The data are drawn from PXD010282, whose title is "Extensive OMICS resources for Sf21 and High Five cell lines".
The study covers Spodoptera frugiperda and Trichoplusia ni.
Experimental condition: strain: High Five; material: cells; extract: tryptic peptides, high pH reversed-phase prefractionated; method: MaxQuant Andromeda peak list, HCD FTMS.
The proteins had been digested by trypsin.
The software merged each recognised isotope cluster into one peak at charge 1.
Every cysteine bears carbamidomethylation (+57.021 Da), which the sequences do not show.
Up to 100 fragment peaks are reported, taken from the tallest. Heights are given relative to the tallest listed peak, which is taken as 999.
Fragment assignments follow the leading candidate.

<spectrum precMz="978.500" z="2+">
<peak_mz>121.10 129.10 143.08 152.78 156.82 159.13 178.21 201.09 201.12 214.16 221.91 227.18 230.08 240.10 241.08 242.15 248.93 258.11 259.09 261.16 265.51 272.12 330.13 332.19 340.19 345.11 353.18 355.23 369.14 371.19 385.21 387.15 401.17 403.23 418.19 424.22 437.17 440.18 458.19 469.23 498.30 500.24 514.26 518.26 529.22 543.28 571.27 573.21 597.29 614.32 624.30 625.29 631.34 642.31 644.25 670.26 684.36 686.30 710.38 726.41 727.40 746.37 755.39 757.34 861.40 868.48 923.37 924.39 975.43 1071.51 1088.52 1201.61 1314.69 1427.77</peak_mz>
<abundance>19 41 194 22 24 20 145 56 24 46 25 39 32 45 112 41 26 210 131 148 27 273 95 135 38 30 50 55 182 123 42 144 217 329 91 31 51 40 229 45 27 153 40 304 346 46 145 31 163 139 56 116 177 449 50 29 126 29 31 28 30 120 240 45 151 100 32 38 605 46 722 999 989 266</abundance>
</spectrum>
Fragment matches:
mz,ion
261.16,y(2) +NK
332.19,y(3) +A
403.23,y(4) +A
518.26,y(5) +D
631.34,y(6) +I
746.37,y(7) +D
861.40,y(8) +D
975.43,y(9) +N
1088.52,y(10) +L
1201.61,y(11) +I
1314.69,y(12) +I
1427.77,y(13) +I
143.08,b(2) +AA
272.12,b(3) +E
401.17,b(4) +E
529.22,b(5) +Q
642.31,b(6) +I
755.39,b(7) +I
868.48,b(8) +I
129.10,y(1)-H2O
614.32,y(6)-NH3
624.30,b(6)-H2O
625.29,b(6)-NH3
727.40,a(7)
201.09,int. AE
214.16,int. QI-CO
227.18,int. II
230.08,int. ND
240.10,int. EQ-H2O
241.08,int. EE-H2O
242.15,int. QI
258.11,int. EQ
259.09,int. EE
330.13,int. AEE
345.11,int. NDD
353.18,int. EQI-H2O
355.23,int. QII
369.14,int. EEQ-H2O
371.19,int. EQI
387.15,int. EEQ
458.19,int. AEEQ
500.24,int. EEQI
Best candidate: AAEEQIIILNDDIDAANK
Reliability: high, 99%
Modified residues: none
Molecular formula: C83H138N22O32
Calculated monoisotopic mass: 1954.9848 Da
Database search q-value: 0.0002
Protein match: Protein lava lamp-like (LOC113508037, A0A7E5X0V2)
Residues: 551-568
Organism: Trichoplusia ni